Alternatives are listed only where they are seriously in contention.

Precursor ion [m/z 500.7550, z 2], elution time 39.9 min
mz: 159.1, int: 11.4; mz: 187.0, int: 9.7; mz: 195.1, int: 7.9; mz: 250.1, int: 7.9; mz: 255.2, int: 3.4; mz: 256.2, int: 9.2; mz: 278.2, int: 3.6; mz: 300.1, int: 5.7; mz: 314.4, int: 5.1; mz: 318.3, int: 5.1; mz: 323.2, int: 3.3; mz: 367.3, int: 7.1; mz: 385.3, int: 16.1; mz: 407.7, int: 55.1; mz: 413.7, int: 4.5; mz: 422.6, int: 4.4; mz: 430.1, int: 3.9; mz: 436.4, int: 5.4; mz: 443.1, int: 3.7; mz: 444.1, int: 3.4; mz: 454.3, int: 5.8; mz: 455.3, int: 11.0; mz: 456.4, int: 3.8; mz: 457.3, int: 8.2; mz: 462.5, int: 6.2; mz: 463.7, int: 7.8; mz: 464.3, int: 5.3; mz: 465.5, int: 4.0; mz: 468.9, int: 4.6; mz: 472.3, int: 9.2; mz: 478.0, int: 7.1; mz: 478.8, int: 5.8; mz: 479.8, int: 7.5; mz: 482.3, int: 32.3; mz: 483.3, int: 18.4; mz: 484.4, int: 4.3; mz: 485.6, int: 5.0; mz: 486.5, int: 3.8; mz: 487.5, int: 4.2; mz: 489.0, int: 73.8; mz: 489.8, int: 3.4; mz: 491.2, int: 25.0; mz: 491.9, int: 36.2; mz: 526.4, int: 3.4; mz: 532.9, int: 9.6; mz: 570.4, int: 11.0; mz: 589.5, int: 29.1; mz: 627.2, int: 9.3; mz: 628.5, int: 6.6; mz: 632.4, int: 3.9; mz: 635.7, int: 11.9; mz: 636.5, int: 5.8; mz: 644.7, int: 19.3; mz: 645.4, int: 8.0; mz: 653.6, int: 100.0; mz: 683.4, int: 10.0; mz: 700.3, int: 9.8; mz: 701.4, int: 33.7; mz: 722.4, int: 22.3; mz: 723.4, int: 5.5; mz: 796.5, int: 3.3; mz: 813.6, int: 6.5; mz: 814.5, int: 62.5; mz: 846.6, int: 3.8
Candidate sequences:
1. SVIMDHYK(+8) (very strong)
Modified residues: a heavy SILAC label on K8
Theoretical neutral mass: 999.4939 Da
Explained intensity: 31%
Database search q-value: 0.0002
From protein: Nitrogen fixation protein NifU homolog (nifU, A0A0H3K7P3)
Location: 12-19
Species: Staphylococcus aureus
Measured neutral mass: 999.495 Da
Stretches of unproven order: none
Identified fragments: 159.1 a2; 187.0 b2; 318.3 y2; 407.7 y6(2+); 455.3 y3; 456.4 y3 isotope; 457.3 y7(2+); 491.9 p-18(2+); 570.4 y4; 683.4 b6; 701.4 y5; 796.5 y6-18; 814.5 y6; 846.6 b7

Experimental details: The material is from Staphylococcus aureus subsp. aureus str. Newman. Peptides were generated by digestion with trypsin. Acquired with CID fragmentation. Fragment masses are of low resolution, good to about 0.5 m/z.